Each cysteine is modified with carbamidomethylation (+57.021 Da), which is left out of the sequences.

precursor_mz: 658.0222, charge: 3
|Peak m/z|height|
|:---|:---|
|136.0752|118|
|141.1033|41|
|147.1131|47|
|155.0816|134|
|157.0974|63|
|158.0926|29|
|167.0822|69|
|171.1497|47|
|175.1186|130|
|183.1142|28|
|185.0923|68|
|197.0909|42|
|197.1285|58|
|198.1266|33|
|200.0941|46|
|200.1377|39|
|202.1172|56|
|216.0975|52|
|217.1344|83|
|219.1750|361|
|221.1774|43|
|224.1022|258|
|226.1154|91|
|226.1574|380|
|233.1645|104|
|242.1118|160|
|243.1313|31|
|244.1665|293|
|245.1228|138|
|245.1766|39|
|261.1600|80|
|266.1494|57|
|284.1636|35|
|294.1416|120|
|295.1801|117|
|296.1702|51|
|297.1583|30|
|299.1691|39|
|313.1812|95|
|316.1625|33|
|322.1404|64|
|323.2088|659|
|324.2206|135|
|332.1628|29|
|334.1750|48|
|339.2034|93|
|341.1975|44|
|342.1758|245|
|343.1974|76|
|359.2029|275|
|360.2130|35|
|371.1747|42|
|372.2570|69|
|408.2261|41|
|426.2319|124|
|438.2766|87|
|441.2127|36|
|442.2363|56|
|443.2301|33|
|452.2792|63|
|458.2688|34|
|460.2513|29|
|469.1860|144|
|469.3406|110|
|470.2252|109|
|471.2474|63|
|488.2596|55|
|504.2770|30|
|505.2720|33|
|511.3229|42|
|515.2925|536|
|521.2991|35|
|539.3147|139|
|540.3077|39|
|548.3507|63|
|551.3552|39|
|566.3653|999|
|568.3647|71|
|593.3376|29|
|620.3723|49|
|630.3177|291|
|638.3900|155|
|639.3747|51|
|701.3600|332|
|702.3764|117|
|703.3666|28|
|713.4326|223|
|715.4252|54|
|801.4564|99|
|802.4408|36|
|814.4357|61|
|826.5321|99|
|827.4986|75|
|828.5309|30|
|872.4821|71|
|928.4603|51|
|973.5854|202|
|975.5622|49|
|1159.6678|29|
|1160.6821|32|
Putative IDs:
1. SPQLLVYAATNLADGVPSR - confident, 99%
Calculated mass: 1971.0425 Da | Matched intensity: 32% | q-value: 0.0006 | Neutral mass: 1971.045 Da
Fragment annotation: 175.1186 = y1; 359.2029 = y3; 458.2688 = y4; 515.2925 = y5; 630.3177 = y6; 701.3600 = y7; 814.4357 = y8; 185.0923 = b2; 426.2319 = b4; 539.3147 = b5; 638.3900 = b6; 801.4564 = b7; 872.4821 = b8; 158.0926 = y1-NH3; 245.1228 = y2-NH3; 341.1975 = y3-H2O; 342.1758 = y3-NH3; 167.0822 = b2-H2O; 408.2261 = b4-H2O; 521.2991 = b5-H2O; 620.3723 = b6-H2O; 157.0974 = a2; 511.3229 = a5; 299.1691 = int. NLA; 334.1750 = int. VYA; 339.2034 = int. PQL; 551.3552 = int. PQLLV; 136.0752 = Imm-Y

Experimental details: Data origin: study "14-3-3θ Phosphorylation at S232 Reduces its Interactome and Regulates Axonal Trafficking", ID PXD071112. Taxon: Mus musculus. Sample conditions: material: cerebral cortex; genotype: 14-3-3θ S232D knock-in; sex: male; time: 3 months of age; extract: anti-14-3-3θ immunoprecipitation. Peptides were produced with trypsin as the protease. Acquisition details: instrument LTQ Orbitrap Velos, fragmentation HCD.